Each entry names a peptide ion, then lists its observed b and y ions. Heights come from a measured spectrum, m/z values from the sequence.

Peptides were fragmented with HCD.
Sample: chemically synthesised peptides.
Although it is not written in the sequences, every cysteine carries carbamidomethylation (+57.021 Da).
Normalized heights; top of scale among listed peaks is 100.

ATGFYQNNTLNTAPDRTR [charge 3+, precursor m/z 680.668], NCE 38
173.092; 38.0 b2+
175.119; 29.0 y1+
216.638; 6.0 y3++
230.114; 7.0 b3+
276.167; 21.0 y2+
322.677; 5.0 y5++
358.196; 5.0 y6++
377.182; 5.0 b4+
408.720; 8.0 y7++
432.268; 53.0 y3+
465.741; 13.0 y8++
522.283; 15.0 y9++
540.245; 2.0 b5+
572.807; 20.0 y10++
629.829; 35.0 y11++
644.347; 12.0 y5+
668.304; 2.0 b6+
686.850; 91.0 y12++
715.385; 6.0 y6+
750.879; 73.0 y13++
816.432; 6.0 y7+
832.411; 100.0 y14++
905.945; 16.0 y15++
930.475; 7.0 y8+
934.456; 46.0 y16++
984.980; 4.0 y17++
1043.559; 4.0 y9+
1144.607; 3.0 y10+
1258.650; 2.0 y11+
1372.693; 2.0 y12+

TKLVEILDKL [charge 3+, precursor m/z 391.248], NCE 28
132.102; 4.0 y1+
230.150; 15.0 b2+
244.658; 18.0 y4++
260.197; 49.0 y2+
286.176; 9.0 b5++
301.200; 6.0 y5++
343.234; 13.0 b3+
375.224; 67.0 y3+
442.302; 26.0 b4+
488.308; 100.0 y4+
535.845; 4.0 y9++
571.345; 67.0 b5+
601.392; 25.0 y5+
684.429; 17.0 b6+
730.435; 5.0 y6+

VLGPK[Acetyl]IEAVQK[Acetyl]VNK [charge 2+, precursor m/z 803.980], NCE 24
147.113; 2.0 y1+
213.160; 4.0 b2+
261.156; 10.0 y2+
270.181; 3.0 b3+
360.224; 5.0 y3+
530.330; 4.0 y4+
537.340; 6.0 b5+
620.867; 2.0 y10++
624.372; 1.0 b11++
650.424; 9.0 b6+
658.388; 9.0 y5+
669.393; 57.0 y11++
697.904; 100.0 y12++
754.446; 14.0 y13++
757.457; 7.0 y6+
779.466; 3.0 b7+
828.494; 12.0 y7+
850.503; 3.0 b8+
949.572; 3.0 b9+
957.536; 31.0 y8+
1070.620; 19.0 y9+
1077.630; 2.0 b10+
1240.726; 3.0 y10+
1247.736; 2.0 b11+
1337.779; 3.0 y11+
1346.804; 3.0 b12+
1394.800; 11.0 y12+

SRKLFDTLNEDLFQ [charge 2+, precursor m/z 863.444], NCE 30
147.076; 100.0 y1+
244.140; 3.0 b2+
294.145; 66.0 y2+
372.235; 8.0 b3+
481.277; 5.0 b8++
485.319; 9.0 b4+
538.298; 7.0 b9++
602.820; 5.0 b10++
632.388; 9.0 b5+
660.333; 58.0 b11++
716.875; 4.0 b12++
747.415; 38.0 b6+
848.462; 9.0 b7+

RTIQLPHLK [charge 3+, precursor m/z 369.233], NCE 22
147.113; 3.0 y1+
247.658; 22.0 y4++
250.153; 31.0 b4++
258.156; 5.0 b2+
260.197; 5.0 y2+
304.200; 2.0 y5++
306.695; 2.0 b5++
371.240; 37.0 b3+
397.256; 10.0 y3+
423.751; 7.0 b7++
480.293; 2.0 b8++
494.309; 100.0 y4+
499.299; 81.0 b4+
607.393; 13.0 y5+
612.383; 11.0 b5+
735.451; 2.0 y6+

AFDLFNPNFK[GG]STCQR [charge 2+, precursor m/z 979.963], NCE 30
175.119; 5.0 y1+
219.113; 9.0 b2+
303.178; 4.0 y2+
334.140; 74.0 b3+
447.224; 21.0 b4+
463.208; 9.0 y3+
564.256; 8.0 y4+
594.292; 10.0 b5+
626.299; 28.0 y9++
651.288; 27.0 y5+
683.320; 10.0 y10++
708.335; 6.0 b6+
756.854; 2.0 y11++
805.388; 4.0 b7+
813.396; 2.0 y12++
870.910; 2.0 y13++
893.426; 16.0 y6+
1040.494; 11.0 y7+
1066.499; 2.0 b9+
1154.537; 9.0 y8+
1251.590; 100.0 y9+
1365.633; 36.0 y10+
1512.701; 14.0 y11+